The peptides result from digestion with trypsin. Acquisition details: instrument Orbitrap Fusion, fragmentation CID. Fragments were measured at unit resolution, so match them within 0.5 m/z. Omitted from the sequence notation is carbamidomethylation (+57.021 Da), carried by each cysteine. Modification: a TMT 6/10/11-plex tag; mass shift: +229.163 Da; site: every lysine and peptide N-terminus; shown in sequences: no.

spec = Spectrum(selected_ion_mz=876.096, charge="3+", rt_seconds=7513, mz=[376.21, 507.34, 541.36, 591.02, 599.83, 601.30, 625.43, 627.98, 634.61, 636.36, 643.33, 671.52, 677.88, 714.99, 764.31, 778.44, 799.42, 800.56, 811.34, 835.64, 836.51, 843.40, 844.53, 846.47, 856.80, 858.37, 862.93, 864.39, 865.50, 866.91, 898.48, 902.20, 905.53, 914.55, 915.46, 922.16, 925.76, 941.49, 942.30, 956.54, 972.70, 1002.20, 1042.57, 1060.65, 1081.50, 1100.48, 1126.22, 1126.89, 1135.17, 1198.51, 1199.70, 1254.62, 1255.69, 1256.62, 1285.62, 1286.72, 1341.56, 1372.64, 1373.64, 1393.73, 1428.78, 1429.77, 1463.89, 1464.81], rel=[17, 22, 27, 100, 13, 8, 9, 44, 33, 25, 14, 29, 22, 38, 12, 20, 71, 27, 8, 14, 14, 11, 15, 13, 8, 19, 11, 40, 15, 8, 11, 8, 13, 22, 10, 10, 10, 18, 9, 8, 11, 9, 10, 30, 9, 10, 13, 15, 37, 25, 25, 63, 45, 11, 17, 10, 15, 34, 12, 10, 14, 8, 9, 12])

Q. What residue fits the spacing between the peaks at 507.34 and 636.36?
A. Difference 129.02, in line with glutamate (E) (residue mass 129.04).

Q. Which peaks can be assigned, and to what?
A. [(376.21, "y1"), (507.34, "y2"), (627.98, "y9(2+)"), (634.61, "b10-18(2+)"), (636.36, "y3"), (643.33, "b10(2+)"), (671.52, "y10(2+)"), (677.88, "b11-18(2+)"), (714.99, "y11(2+)"), (764.31, "y12(2+)"), (778.44, "b5"), (799.42, "y4"), (800.56, "y4+i"), (843.40, "y14(2+)"), (898.48, "y5"), (905.53, "b16-18(2+)"), (914.55, "b16(2+)"), (941.49, "b6"), (942.30, "b6+i"), (1042.57, "y7"), (1060.65, "b18(2+)"), (1081.50, "b8-18"), (1126.22, "b19(2+)"), (1198.51, "b9"), (1254.62, "y9"), (1255.69, "y9+i"), (1285.62, "b10"), (1286.72, "b10+i"), (1341.56, "y10"), (1372.64, "b11"), (1373.64, "b11+i"), (1428.78, "y11"), (1429.77, "y11+i")]

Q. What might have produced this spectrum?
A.
#1 DTQGFYGTVSSPDSGVYEMK 99%

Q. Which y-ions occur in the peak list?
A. y1, y2, y3, y4, y5, y7, y9, y10, y11, y12 and y14.